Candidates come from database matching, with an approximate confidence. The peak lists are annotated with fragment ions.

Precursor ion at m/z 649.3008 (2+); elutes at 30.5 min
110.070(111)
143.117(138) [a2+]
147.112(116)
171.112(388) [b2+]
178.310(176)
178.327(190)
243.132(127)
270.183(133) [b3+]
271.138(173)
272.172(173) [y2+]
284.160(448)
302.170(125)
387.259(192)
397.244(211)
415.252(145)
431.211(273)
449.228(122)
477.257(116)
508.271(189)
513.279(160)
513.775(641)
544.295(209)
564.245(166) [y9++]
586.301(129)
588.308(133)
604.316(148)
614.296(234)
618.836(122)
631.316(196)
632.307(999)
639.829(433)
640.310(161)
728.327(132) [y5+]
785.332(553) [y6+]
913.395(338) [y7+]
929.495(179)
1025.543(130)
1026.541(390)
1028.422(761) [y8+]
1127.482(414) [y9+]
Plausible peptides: {"VAVDQGNC[Nethylmaleimide]NPR": "near certain, 99%"}
Mods: N-ethylmaleimide on C8; Precursor mass error: -0.8 ppm; Bonds covered: 6 of 10; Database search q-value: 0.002; Neutral mass: 1296.587 Da

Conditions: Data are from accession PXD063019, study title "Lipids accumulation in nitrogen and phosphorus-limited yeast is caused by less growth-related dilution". Species in the dataset: Yarrowia lipolytica and Rhodotorula toruloides. Sample conditions: strain: IFO0880; material: cells; method: label-free data-dependent acquisition, Orbitrap Fusion Lumos. Proteins were subjected to digestion with trypsin. Precursor fragmentation: HCD.